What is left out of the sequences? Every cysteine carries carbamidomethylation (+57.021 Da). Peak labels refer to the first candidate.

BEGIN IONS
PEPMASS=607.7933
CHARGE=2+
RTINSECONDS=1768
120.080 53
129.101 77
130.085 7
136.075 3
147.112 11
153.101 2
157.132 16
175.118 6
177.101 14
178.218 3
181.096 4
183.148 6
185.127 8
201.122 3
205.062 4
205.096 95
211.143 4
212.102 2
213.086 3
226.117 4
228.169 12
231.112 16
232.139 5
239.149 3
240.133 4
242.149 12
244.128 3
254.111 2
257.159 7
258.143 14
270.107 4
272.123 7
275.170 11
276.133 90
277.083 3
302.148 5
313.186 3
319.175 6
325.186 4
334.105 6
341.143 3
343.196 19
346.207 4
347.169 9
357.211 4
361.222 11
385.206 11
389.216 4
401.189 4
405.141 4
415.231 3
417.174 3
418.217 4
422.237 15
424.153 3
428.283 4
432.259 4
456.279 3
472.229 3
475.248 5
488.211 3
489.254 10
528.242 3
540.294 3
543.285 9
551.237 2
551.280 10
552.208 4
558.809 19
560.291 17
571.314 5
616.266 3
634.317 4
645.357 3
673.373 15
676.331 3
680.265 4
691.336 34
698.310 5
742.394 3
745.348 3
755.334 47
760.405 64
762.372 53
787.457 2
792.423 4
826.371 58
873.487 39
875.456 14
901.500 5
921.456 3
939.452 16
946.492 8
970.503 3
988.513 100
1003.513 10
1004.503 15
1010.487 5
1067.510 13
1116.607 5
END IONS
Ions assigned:
147.112	y1 +K
275.170	y2 +Q
422.237	y3 +F
551.280	y4 +E
698.310	y5 +M[Oxidation]
755.334	y6 +G
826.371	y7 +A
939.452	y8 +L
1010.487	y9 +A
1067.510	y10 +G
205.096	b2 +FG
276.133	b3 +A
389.216	b4 +L
129.101	y1-H2O
130.085	y1-NH3
257.159	y2-H2O
258.143	y2-NH3
634.317	y5-CH4SO
691.336	y6-CH4SO
762.372	y7-CH4SO
875.456	y8-CH4SO
946.492	y9-CH4SO
1003.513	y10-CH4SO
177.101	a2
361.222	a4
242.149	internal GAL
313.186	internal GALA
334.105	internal GM[Oxidation]E
405.141	internal AGM[Oxidation]E
424.153	internal M[Oxidation]EF
552.208	internal M[Oxidation]EFQ
120.080	immonium F
Suggested sequence: FGALAGM[Oxidation]EFQK
Probability correct: 99%
Mods: oxidation on M7; Formula: C55H83N13O16S; Calculated mass: 1213.5801 Da; Mass error: -6.7 ppm; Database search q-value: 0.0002; Precursor neutral mass: 1213.572 Da
Looks chimeric with: VKDISLAAWGR [z=2] - y1 175.118, b2 228.169, y2 232.139, b3 343.196, y3 418.217, b4 456.279, y4 489.254, y5 560.291, y6 673.373, y7 760.405, y8 873.487, y9 988.513, y10 1116.607

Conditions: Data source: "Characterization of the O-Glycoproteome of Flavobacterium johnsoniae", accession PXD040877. The sample material stems from Flavobacterium johnsoniae UW101. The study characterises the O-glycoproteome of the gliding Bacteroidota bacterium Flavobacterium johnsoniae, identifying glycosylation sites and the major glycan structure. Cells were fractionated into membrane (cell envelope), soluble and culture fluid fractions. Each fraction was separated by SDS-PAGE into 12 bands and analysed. Sample details: strain: UW101; material: soluble fraction; extract: SDS-PAGE gel bands, trypsin digest. The sample was digested using trypsin. The mass spectrometer was Orbitrap Fusion Lumos.